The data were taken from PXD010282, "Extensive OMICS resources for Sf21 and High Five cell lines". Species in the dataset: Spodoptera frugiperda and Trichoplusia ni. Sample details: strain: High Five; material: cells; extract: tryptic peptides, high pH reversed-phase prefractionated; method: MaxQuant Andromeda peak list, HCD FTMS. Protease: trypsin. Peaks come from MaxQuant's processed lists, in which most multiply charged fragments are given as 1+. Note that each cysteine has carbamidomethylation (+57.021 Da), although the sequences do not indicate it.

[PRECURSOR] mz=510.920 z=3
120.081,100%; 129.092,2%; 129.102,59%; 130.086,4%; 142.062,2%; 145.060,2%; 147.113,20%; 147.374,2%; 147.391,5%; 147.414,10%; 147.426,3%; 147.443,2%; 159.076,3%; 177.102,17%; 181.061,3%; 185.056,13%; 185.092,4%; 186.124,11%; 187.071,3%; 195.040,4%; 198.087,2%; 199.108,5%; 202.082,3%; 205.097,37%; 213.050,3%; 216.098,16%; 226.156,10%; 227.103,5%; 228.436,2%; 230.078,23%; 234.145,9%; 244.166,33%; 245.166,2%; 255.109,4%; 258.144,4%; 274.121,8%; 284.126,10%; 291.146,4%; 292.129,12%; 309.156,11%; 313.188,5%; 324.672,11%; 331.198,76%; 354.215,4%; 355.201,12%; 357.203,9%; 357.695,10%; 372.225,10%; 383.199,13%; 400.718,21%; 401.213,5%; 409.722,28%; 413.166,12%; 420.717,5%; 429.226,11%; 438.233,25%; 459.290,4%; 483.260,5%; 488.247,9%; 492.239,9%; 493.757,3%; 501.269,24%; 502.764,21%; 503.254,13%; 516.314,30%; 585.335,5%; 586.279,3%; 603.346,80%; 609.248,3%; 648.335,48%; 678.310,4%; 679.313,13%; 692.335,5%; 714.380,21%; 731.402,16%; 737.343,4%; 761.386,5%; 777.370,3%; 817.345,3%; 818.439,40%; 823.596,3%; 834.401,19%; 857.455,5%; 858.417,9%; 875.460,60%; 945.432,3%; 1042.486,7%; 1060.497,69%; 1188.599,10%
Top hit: DNLKPEGEFEQPK 99%
PTMs: none | Bonds covered: 9 of 12 | Neutral mass: 1529.738 Da | Residues whose order the peaks leave open: D1-N2, P5-E6, G7-E8
Peak identities:
- 120.08: F immonium
- 1060.50: y(9)
- 129.10: y(1)-H2O
- 648.34: y(5)
- 244.17: y(2)
- 501.27: y(4)
- 230.08: b(2)
- 147.11: y(1)
- 834.40: y(7)
- 355.20: y(3)-NH3
- 413.17: int(PEGE)
- 324.67: y(5)^2
- 226.16: y(2)-H2O
- 1188.60: y(10)
- 284.13: int(PEG)
- 372.23: y(3)
- 1042.49: y(9)-H2O
- 483.26: y(4)-H2O
- 354.22: y(3)-H2O
- 737.34: b(7)-NH3
- 130.09: y(1)-NH3
- 945.43: y(8)-H2O
- 202.08: a(2)
- 213.05: b(2)-NH3